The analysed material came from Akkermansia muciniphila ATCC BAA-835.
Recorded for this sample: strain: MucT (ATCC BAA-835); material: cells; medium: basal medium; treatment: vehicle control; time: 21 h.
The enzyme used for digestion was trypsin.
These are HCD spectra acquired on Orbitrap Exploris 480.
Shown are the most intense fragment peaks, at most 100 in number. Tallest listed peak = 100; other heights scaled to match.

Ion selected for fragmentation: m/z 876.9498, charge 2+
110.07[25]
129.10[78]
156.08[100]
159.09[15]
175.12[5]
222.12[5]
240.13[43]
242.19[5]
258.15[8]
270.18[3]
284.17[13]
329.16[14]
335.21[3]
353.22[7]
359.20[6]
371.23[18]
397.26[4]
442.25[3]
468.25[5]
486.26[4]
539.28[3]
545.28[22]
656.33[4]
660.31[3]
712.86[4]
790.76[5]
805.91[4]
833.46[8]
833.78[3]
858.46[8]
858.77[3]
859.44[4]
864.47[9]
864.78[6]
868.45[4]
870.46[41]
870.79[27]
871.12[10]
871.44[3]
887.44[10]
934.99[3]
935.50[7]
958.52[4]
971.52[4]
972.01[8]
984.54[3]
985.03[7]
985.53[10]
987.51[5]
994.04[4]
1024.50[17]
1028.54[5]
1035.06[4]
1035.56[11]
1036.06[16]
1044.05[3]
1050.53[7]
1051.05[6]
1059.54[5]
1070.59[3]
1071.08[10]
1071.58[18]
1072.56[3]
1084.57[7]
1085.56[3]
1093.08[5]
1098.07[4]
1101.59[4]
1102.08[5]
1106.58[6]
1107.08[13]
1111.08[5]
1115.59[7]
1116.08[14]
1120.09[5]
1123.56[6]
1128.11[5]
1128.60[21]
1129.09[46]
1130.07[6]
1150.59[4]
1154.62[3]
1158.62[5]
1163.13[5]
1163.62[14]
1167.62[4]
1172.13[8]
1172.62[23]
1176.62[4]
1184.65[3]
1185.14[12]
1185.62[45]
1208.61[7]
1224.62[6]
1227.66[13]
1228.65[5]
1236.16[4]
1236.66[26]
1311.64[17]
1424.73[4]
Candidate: AAWISTVHNIDWPSR
ID confidence: secure, 99%
Could also be: n/a
Modified residues: none
Elemental formula: C80H117N23O22
Explained intensity: 16%
Cleavages seen: 11 of 14
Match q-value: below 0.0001
Measured neutral mass: 1751.885 Da
Residues the ladder does not order: N9-I10, P13-S14
Fragment assignments:
| m/z | ion |
|---|---|
| 110.07 | immonium H |
| 545.28 | y4 |
| 1311.64 | y11 |
| 1024.50 | y8 |
| 159.09 | immonium W |
| 329.16 | b3 |
| 887.44 | y7 |
| 1208.61 | b11 |
| 1123.56 | y9 |
| 1224.62 | y10 |
| 359.20 | y3 |
| 175.12 | y1 |
| 805.91 | y13++ |
| 1424.73 | y12 |
| 656.33 | y11++ |
| 712.86 | y12++ |
| 442.25 | b4 |
| 660.31 | y5 |